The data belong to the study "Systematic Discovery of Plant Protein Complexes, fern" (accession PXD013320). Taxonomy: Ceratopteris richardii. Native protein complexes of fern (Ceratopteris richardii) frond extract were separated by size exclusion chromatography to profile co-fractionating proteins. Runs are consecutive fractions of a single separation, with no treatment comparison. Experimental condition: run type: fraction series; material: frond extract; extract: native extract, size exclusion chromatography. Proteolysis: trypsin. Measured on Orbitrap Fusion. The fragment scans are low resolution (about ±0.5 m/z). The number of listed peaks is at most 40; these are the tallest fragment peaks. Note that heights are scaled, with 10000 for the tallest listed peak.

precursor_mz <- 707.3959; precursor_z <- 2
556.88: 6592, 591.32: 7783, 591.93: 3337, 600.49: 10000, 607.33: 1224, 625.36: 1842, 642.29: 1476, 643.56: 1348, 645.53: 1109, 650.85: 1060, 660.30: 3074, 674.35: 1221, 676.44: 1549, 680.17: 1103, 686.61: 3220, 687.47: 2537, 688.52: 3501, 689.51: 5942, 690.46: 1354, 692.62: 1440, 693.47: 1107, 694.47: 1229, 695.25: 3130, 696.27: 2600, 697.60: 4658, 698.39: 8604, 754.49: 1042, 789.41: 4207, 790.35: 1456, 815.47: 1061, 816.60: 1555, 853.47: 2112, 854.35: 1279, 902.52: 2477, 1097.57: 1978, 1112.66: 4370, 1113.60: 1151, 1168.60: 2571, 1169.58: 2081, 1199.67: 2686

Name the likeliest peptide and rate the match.
ITSPLLEPTSVEK (confidence 99%)

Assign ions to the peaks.
y10++ 556.88
y11++ 600.49
b6-H2O 607.33
b6 625.36
y12++ 650.85
y6 660.30
precursor-H2O++ 698.39
b7 754.49
y7 789.41
y7 iso1 790.35
y8 902.52
y10 1112.66
y10 iso1 1113.60
y11 1199.67

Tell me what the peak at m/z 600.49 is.
m/z: 600.49 | Ion: y11++ | Description: the last 11 residues (SPLLEPTSVEK), charge 2+

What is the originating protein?
Proteasome subunit alpha type (KP509_23G083800, A0A8T2S4W2), residues 54 to 66.

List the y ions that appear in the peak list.
y6, y7, y8, y10, y11 and y12.